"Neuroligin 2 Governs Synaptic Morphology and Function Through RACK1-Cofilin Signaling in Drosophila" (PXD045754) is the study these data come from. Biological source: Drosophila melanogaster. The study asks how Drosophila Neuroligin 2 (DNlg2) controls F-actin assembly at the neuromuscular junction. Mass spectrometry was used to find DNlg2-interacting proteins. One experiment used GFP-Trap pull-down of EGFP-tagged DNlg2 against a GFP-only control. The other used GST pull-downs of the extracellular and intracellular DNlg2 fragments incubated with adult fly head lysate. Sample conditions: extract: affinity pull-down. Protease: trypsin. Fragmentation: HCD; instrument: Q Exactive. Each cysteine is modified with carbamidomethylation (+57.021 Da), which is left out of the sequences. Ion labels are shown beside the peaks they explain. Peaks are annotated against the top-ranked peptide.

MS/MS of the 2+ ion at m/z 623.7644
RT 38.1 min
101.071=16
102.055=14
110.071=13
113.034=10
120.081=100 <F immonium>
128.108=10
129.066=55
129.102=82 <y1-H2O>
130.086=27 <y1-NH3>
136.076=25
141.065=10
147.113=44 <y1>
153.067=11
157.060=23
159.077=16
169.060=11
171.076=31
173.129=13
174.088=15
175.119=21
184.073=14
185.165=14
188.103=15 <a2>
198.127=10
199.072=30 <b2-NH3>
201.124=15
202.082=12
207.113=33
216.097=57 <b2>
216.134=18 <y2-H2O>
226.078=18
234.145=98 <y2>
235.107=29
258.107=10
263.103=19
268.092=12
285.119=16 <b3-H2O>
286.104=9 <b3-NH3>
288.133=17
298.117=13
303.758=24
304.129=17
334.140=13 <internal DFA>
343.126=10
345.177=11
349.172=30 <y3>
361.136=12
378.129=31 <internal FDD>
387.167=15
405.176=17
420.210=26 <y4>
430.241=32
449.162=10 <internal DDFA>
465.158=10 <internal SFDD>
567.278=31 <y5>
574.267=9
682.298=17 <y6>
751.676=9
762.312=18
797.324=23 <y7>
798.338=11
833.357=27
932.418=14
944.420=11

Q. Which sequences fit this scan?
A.
1) TNSFDDFADSK: very strong

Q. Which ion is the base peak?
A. The ion at m/z 120.081 is F immonium, corresponding to the immonium ion of phenylalanine.

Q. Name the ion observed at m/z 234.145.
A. m/z 234.145: y2, the last 2 residues (SK), charge 1+.

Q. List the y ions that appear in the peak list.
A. y1, y2, y3, y4, y5, y6 and y7.

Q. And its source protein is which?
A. DnaJ homolog l(2)tid, mitochondrial (l(2)tid, Q27237), residues 183 to 193 (shared; other genes: 3).